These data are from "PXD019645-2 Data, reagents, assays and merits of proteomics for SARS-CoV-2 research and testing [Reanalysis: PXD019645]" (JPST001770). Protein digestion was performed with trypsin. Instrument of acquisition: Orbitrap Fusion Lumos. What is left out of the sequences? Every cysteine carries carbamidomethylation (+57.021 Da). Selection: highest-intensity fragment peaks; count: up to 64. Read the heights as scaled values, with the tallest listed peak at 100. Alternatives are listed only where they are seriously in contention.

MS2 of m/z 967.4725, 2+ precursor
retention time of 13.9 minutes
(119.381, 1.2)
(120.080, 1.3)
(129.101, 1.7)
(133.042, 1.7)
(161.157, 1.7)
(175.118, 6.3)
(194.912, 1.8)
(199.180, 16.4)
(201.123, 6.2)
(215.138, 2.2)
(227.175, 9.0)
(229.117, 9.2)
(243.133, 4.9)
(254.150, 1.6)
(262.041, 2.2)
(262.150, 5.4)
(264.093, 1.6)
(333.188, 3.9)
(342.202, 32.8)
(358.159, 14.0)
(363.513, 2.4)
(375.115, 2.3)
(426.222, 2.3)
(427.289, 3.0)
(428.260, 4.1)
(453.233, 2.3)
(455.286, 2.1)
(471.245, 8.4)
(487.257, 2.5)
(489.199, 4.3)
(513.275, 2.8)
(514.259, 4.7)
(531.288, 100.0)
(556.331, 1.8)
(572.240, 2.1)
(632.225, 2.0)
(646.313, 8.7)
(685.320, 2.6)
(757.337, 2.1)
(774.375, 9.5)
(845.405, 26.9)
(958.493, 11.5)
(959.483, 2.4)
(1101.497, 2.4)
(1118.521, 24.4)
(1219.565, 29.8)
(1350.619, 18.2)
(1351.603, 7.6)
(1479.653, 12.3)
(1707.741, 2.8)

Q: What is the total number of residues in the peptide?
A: 17 residues long.

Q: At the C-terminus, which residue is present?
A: Arginine (R).

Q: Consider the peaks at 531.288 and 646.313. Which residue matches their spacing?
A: With a residue mass of 115.027, aspartate (D) matches the gap of 115.025.

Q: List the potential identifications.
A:
- LIDLEMTCLAQDPTASR - secure

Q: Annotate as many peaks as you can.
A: {"imm C(cam)": 133.042, "y1": 175.118, "a2": 199.180, "int(ID-28)": 201.123, "int(LE-28)": 215.138, "b2": 227.175, "int(ID)": 229.117, "int(LE)": 243.133, "y2": 262.150, "y3": 333.188, "b3": 342.202, "int(DLE)": 358.159, "a4": 427.289, "b4": 455.286, "int(IDLE)": 471.245, "int(DLEM)": 489.199, "y5-18": 513.275, "y5-17": 514.259, "y5": 531.288, "y6": 646.313, "y7": 774.375, "y8": 845.405, "y9": 958.493, "y10-17": 1101.497, "y10": 1118.521, "y11": 1219.565, "y12": 1350.619, "y13": 1479.653}

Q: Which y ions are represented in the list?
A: y1, y2, y3, y5, y6, y7, y8, y9, y10, y11, y12 and y13.

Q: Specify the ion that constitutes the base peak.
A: It is y5 at m/z 531.288: the last 5 residues (PTASR), charge 1+.

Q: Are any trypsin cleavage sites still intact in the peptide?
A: Zero missed sites.